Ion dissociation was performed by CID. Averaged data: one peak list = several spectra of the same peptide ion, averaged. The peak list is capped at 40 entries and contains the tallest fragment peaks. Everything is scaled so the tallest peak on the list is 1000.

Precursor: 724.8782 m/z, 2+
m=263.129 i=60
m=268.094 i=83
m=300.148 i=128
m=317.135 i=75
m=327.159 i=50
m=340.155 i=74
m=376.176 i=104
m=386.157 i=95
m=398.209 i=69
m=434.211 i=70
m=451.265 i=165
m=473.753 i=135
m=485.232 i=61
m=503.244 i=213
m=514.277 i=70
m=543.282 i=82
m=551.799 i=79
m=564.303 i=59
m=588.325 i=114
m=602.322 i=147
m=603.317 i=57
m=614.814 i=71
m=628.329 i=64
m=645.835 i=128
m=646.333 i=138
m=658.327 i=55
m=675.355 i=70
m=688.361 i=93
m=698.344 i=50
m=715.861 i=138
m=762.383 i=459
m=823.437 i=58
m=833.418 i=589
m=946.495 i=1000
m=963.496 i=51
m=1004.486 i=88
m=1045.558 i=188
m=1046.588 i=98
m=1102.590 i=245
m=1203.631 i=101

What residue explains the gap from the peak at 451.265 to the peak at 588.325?
They sit 137.060 apart, and that matches histidine (H) (residue mass 137.059).

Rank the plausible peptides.
SASTGVLASSHYLR
Assignment confidence: near certain
Not ruled out: none found

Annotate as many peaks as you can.
  386.16 b5-18
  451.27 y3
  473.75 y8^2+
  485.23 b6-18
  503.24 b6
  514.28 y9-18^2+
  543.28 y10-17^2+
  551.80 y10^2+
  588.33 y4
  602.32 y11^2+
  645.84 y12^2+
  646.33 y12^2+ M+1
  658.33 y5-17
  675.36 y5
  715.86 precursor-18^2+
  762.38 y6
  833.42 y7
  946.50 y8
  1045.56 y9
  1102.59 y10
  1203.63 y11